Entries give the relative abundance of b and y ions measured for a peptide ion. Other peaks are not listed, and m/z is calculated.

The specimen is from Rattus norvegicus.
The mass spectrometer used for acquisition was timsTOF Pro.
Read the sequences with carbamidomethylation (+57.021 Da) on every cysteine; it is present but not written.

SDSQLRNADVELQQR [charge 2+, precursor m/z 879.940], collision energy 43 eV
203.066; 66 [b2]
303.178; 39 [y2]
418.157; 76 [b4]
431.236; 97 [y3]
531.241; 70 [b5]
544.320; 99 [y4]
673.363; 29 [y5]
687.342; 30 [b6]
772.431; 55 [y6]
801.385; 33 [b7]
872.422; 39 [b8]
887.458; 97 [y7]
958.495; 75 [y8]
987.449; 13 [b9]
1072.538; 100 [y9]
1086.517; 38 [b10]
1228.639; 23 [y10]
1328.644; 18 [b12]
1341.723; 38 [y11]
1456.703; 21 [b13]
1556.814; 34 [y13]

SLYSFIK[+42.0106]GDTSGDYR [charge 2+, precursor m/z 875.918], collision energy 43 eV
338.182; 29 [y2]
364.187; 35 [b3]
451.219; 24 [b4]
510.231; 25 [y4]
597.263; 18 [y5]
598.287; 15 [b5]
698.310; 31 [y6]
711.371; 13 [b6]
813.337; 23 [y7]
870.359; 100 [y8]
881.477; 35 [b7]
938.498; 17 [b8]
1040.464; 48 [y9]
1053.525; 11 [b9]
1153.548; 16 [y10]
1154.573; 22 [b10]
1300.617; 3 [y11]
1387.649; 3 [y12]

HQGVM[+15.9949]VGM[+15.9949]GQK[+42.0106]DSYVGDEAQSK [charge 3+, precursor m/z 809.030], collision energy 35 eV
234.145; 12 [y2]
285.129; 21 [b5^2]
362.203; 15 [y3]
363.174; 17 [b7^2]
422.215; 11 [b4]
433.241; 11 [y4]
436.691; 18 [b8^2]
465.202; 15 [b9^2]
498.735; 20 [y9^2]
529.231; 30 [b10^2]
542.251; 13 [y10^2]
562.283; 13 [y5]
569.250; 23 [b5]
614.284; 57 [b11^2]
668.318; 28 [b6]
671.798; 41 [b12^2]
677.310; 11 [y6]
684.818; 23 [y12^2]
715.314; 44 [b13^2]
725.340; 20 [b7]
734.332; 100 [y7]
748.847; 15 [y13^2]
777.358; 22 [y14^2]
796.845; 21 [b14^2]
833.400; 77 [y8]
846.379; 24 [b15^2]
850.875; 27 [y15^2]
872.375; 28 [b8]
874.890; 17 [b16^2]
879.386; 14 [y16^2]
928.920; 10 [y17^2]
929.397; 8 [b9]
932.404; 6 [b17^2]
996.463; 20 [y9]
996.925; 12 [b18^2]
1002.438; 9 [y18^2]
1032.443; 12 [b19^2]
1057.455; 15 [b10]
1083.495; 12 [y10]
1096.473; 15 [b20^2]
1139.989; 8 [b21^2]
1198.522; 28 [y11]
1227.561; 10 [b11]
1342.588; 6 [b12]
1368.628; 11 [y12]
1429.620; 8 [b13]